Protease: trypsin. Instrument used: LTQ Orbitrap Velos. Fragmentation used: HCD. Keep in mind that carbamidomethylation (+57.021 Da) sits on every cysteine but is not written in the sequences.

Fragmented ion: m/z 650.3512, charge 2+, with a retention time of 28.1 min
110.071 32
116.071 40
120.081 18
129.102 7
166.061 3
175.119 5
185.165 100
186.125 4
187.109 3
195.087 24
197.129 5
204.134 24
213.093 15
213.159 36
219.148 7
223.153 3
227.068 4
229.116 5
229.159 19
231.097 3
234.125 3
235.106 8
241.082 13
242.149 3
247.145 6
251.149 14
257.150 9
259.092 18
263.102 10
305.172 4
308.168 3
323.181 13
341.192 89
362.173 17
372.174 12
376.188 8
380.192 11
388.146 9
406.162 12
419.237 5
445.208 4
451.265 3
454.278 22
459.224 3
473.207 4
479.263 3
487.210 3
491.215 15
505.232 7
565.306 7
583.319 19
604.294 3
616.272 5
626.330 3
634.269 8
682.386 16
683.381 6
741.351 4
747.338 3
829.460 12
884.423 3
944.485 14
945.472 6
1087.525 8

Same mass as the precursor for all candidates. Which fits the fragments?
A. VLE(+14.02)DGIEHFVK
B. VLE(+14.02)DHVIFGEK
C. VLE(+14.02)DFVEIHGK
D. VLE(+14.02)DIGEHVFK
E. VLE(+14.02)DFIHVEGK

VLE(+14.02)DFVEIHGK (C).

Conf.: 0.90
Explained peaks: y2 at 204.134 | y3 at 341.192 | y4 at 454.278 | y5 at 583.319 | y6 at 682.386 | y7 at 829.460 | y8 at 944.485 | y9 at 1087.525 | b2 at 213.159 | y1-H2O at 129.102 | y2-H2O at 186.125 | y2-NH3 at 187.109 | y3-H2O at 323.181 | y5-H2O at 565.306 | a2 at 185.165 | int(HG) at 195.087 | int(FV-CO) at 219.148 | int(IH-CO) at 223.153 | int(VE) at 229.116 | int(E(+14.02)D-CO) at 231.097 | int(DF-CO) at 235.106 | int(E(+14.02)D-H2O) at 241.082 | int(FV) at 247.145 | int(IH) at 251.149 | int(LE(+14.02)) at 257.150 | int(E(+14.02)D) at 259.092 | int(DF) at 263.102 | int(DFV) at 362.173 | int(LE(+14.02)D) at 372.174 | int(FVE) at 376.188 | int(EIH) at 380.192 | int(E(+14.02)DF-H2O) at 388.146 | int(E(+14.02)DF) at 406.162 | int(VEIH) at 479.263 | int(DFVE) at 491.215 | int(E(+14.02)DFV) at 505.232 | immonium H at 110.071 | immonium F at 120.081